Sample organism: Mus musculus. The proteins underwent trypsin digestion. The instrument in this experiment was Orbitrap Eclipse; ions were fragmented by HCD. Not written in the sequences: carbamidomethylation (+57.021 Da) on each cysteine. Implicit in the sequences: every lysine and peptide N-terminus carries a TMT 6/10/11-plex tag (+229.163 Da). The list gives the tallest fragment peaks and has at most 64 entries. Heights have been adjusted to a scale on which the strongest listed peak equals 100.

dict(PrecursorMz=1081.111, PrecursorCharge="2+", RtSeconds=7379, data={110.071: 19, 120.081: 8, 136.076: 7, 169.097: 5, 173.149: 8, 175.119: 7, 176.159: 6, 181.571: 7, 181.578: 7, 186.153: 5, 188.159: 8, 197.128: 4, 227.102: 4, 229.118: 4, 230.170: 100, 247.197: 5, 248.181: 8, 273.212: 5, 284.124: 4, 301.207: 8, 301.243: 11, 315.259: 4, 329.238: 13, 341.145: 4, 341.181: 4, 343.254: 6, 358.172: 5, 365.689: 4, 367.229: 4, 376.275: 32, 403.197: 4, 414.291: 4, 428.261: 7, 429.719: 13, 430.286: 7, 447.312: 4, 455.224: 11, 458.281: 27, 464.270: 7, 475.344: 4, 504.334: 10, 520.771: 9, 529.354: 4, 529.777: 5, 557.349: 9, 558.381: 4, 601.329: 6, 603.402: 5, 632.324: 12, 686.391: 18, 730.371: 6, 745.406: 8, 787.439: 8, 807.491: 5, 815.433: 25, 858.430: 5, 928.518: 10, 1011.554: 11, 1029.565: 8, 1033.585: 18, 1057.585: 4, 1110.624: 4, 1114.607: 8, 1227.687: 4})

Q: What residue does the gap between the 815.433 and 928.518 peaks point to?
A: They sit 113.085 apart, and that matches leucine or isoleucine (L/I) (residue mass 113.084).

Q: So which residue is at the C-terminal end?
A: Lysine, K.

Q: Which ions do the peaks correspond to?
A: imm F at 120.08 | cleaved tag at 230.17 | internal-PEG at 284.12 | a1+ at 301.24 | b1+ at 329.24 | y1+ at 376.28 | a2+ at 430.29 | b2+ at 458.28 | y2+ at 504.33 | a3+ at 529.35 | b3+ at 557.35 | y3+ at 603.40 | b4+ at 686.39 | a5+ at 787.44 | y5+ at 807.49 | b5+ at 815.43 | b6+ at 928.52 | b7-H2O+ at 1011.55 | b7+ at 1029.57 | y7+ at 1033.59 | b8-H2O+ at 1110.62

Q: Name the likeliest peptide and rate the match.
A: VEVEEITVPEGFVQK
Estimated probability: 99%